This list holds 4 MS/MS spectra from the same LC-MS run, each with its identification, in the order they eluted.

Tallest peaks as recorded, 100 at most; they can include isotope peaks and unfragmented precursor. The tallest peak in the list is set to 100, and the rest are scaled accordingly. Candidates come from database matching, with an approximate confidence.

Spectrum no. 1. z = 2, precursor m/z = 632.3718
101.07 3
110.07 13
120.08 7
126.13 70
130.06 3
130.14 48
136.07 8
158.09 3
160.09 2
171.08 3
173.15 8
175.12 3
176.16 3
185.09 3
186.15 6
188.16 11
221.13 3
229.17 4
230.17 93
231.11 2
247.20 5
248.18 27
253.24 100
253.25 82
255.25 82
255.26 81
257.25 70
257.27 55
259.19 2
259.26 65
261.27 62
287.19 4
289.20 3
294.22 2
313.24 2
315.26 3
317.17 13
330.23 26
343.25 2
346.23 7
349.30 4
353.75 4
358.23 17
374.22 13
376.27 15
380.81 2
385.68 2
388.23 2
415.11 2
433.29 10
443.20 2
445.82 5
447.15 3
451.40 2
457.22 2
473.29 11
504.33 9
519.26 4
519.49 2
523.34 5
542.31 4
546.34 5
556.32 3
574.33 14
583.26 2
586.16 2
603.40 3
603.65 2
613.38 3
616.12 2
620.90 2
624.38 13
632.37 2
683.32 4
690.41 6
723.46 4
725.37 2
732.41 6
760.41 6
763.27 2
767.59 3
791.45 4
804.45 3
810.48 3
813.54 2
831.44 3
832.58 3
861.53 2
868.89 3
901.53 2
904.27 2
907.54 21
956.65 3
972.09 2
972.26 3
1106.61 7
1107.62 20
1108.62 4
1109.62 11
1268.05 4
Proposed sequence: [TMT6plex]-GSVTWAGK[TMT6plex] [highly likely]
Precursor mass error: -7.8 ppm; Bond coverage: 7 of 7; Order taken from the database: none
Ion assignments:
- y1, 376.27
- y2, 433.29
- y3, 504.33
- y4, 690.41
- y5, 791.45
- b1, 287.19
- b2, 374.22
- b3, 473.29
- b4, 574.33
- b5, 760.41
- b6, 831.44
- b4-H2O, 556.32
- a1, 259.19
- a2, 346.23
- a4, 546.34
- a5, 732.41
- precursor(2+), 632.37
- intact tag, 230.17
- reporter, 126.13
- reporter, 130.14

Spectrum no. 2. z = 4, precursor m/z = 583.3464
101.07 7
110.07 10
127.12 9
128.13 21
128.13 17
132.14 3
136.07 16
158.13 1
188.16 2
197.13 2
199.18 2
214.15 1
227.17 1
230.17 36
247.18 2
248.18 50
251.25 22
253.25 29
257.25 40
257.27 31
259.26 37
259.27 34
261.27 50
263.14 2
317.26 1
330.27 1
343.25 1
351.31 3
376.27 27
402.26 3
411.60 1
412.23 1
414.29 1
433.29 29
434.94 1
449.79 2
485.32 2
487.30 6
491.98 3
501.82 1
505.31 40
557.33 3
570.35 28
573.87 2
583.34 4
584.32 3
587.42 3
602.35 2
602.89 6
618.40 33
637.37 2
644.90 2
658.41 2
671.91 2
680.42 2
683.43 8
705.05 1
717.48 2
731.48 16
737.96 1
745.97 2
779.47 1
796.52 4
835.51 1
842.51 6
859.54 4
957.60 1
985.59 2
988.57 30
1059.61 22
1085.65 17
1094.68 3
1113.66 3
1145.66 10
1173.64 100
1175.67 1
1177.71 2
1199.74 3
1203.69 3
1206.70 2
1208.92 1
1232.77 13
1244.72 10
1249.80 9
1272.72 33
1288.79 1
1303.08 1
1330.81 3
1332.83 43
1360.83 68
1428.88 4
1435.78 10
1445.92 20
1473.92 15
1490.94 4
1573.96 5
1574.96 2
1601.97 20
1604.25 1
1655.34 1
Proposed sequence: [TMT6plex]-K[TMT6plex]GAGTDANVYVILHGK[TMT6plex] [almost certain]
Precursor mass error: -6.9 ppm; Bond coverage: 10 of 15; Order taken from the database: G2-D6, N8-V9
Ion assignments:
- y1, 376.27
- y2, 433.29
- y3, 570.35
- y4, 683.43
- y5, 796.52
- b1, 587.42
- b6, 988.57
- b7, 1059.61
- b9, 1272.72
- b10, 1435.78
- a9, 1244.72
- precursor(4+), 583.34
- imm H, 110.07
- imm Y, 136.07
- intact tag, 230.17
- reporter, 127.12
- reporter, 128.13
- reporter, 128.13

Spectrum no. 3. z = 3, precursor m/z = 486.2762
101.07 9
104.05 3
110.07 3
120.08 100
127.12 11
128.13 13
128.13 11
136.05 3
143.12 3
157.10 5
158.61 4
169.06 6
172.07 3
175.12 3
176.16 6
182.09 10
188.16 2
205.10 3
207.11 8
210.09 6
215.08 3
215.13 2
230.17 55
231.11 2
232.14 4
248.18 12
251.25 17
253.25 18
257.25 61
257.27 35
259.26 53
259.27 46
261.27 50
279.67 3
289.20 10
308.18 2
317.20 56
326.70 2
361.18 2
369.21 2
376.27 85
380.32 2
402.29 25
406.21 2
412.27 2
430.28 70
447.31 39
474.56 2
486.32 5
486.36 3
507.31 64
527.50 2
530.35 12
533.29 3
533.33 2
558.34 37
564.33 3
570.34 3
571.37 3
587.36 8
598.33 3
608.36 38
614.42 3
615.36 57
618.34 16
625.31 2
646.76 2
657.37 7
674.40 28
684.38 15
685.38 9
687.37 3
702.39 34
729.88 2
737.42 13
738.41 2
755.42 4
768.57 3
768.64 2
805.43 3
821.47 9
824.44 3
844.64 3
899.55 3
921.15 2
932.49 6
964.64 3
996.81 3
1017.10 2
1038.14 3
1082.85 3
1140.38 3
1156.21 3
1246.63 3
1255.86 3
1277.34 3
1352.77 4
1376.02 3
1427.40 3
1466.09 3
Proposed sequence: [TMT6plex]-SLQGSFTMK[TMT6plex] [almost certain]
Precursor mass error: -6.4 ppm; Bond coverage: 8 of 8; Order taken from the database: none
Ion assignments:
- y1, 376.27
- y2, 507.31
- y3, 608.36
- y4, 755.42
- b1, 317.20
- b2, 430.28
- b3, 558.34
- b4, 615.36
- b5, 702.39
- y4-H2O, 737.42
- y4-H2O(2+), 369.21
- y5-H2O, 824.44
- b2-H2O, 412.27
- b4-NH3, 598.33
- b5-H2O, 684.38
- b7-H2O, 932.49
- a1, 289.20
- a2, 402.29
- a3, 530.35
- a4, 587.36
- a5, 674.40
- imm Q, 101.07
- imm M, 104.05
- imm F, 120.08
- intact tag, 230.17
- reporter, 127.12
- reporter, 128.13
- reporter, 128.13

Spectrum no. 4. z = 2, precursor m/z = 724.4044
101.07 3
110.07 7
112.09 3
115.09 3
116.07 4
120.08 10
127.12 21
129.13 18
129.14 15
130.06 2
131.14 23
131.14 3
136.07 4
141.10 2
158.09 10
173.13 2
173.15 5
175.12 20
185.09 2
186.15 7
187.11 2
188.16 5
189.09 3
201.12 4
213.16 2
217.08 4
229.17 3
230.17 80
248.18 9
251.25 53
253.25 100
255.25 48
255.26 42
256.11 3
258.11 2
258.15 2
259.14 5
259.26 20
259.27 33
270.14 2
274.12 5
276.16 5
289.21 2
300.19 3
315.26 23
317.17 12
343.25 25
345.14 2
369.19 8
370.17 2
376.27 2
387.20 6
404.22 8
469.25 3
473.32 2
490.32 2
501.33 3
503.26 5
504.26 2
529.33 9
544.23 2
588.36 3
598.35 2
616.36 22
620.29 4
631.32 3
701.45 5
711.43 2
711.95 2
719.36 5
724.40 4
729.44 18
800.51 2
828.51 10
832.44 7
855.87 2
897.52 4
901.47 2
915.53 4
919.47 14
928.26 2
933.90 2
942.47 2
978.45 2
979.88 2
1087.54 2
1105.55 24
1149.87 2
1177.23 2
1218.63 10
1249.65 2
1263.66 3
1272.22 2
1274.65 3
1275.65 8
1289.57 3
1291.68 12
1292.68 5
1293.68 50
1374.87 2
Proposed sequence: [TMT6plex]-LWSLVSEQTR [almost certain]
Precursor mass error: -6.3 ppm; Bond coverage: 9 of 9; Order taken from the database: none
Ion assignments:
- y1, 175.12
- y2, 276.16
- y3, 404.22
- y5, 620.29
- y6, 719.36
- y7, 832.44
- y8, 919.47
- y9, 1105.55
- b1, 343.25
- b2, 529.33
- b3, 616.36
- b4, 729.44
- b5, 828.51
- b6, 915.53
- y1-NH3, 158.09
- y2-H2O, 258.15
- y2-NH3, 259.14
- y3-NH3, 387.20
- y8-H2O, 901.47
- y9-H2O, 1087.54
- b3-H2O, 598.35
- b4-H2O, 711.43
- b6-H2O, 897.52
- a1, 315.26
- a2, 501.33
- a3, 588.36
- a4, 701.45
- a5, 800.51
- precursor(2+), 724.40
- int(SLV), 300.19
- int(SEQ), 345.14
- imm Q, 101.07
- imm R-NH3, 112.09
- intact tag, 230.17
- reporter, 127.12
- reporter, 129.13
- reporter, 129.14
- reporter, 131.14
- reporter, 131.14

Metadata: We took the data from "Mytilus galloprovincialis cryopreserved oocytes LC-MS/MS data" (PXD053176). Source organism: Mytilus galloprovincialis. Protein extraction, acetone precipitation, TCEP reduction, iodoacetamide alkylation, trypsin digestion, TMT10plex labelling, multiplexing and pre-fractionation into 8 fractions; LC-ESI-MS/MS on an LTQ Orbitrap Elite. Sample details: material: oocytes; multiplexed conditions: seawater control, DMSO 1.5 M, ethylene glycol 1.5 M, each cryoprotectant with flash freezing or monitored slow freezing; fraction: 7. The protease here was trypsin. Instrument = LTQ Orbitrap Elite.